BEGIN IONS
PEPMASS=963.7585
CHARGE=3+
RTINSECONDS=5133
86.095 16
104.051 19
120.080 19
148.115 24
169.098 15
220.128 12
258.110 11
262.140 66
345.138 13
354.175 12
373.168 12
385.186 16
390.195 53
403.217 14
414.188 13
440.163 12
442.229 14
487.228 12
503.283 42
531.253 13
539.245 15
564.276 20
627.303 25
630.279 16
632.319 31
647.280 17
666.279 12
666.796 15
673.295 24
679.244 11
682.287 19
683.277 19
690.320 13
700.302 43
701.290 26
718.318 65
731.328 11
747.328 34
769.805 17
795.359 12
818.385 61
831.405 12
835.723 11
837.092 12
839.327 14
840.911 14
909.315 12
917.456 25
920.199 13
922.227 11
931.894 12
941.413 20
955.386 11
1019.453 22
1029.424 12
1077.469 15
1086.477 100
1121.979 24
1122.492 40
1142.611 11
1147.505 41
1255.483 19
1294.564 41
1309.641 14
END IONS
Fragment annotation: 262.140 y2 +DK, 390.195 y3 +Q, 503.283 y4 +I, 632.319 y5 +E, 818.385 y7 +GE, 917.456 y8 +V, 1147.505 y10 +DD, 1294.564 y11 +F, 1086.477 y19²⁺, 1121.979 y20²⁺ +A, 647.280 b6, 718.318 b7 +A, 1019.453 b10 +PGF, 373.168 y3-NH3, 1029.424 y18-NH3²⁺, 1077.469 y19-H2O²⁺, 700.302 b7-H2O, 701.290 b7-NH3, 690.320 a7, 169.098 int AP, 345.138 int QTD, 531.253 int PGFTQ, 86.095 L/I immonium, 104.051 M immonium, 120.080 F immonium
Interpretation: TTANC[Carbamidomethyl]VAPGFTQTDMFDDVGEEIQDK
P(correct): 90%
Mods: carbamidomethylation on C5 | Monoisotopic mass: 2888.2481 Da | Precursor error: +1.9 ppm | Explained intensity: 57% | Bonds covered: 11 of 25 | Residues the ladder does not order: T1-V6, P8-F10, T11-M15, G20-E21, D25-K26

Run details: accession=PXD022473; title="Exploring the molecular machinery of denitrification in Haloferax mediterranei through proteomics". Sample from Haloferax mediterranei ATCC 33500. Membrane pellet solubilised with Triton X-100, enriched by DEAE-Sepharose then Q-Sepharose; TCA precipitation, reduction, alkylation, trypsin in-solution digestion, C18 desalting; Agilent 1290 LC with AdvanceBio peptide mapping column, 6550 QTOF, positive ESI, Auto MS/MS top 20. Sample conditions: strain: R-4 (ATCC 33500); material: membrane fraction (detergent micelles); genotype: wild type; treatment: anaerobic with 50 mM nitrate (denitrifying); time: 6 days anaerobic incubation; medium: 20% salt water with 0.5% yeast extract; extract: Triton X-100 solubilised membrane proteins; method: reversed-phase peptide LC, positive ESI QTOF, Auto MS/MS. Enzyme: trypsin. Fragmentation used: CID.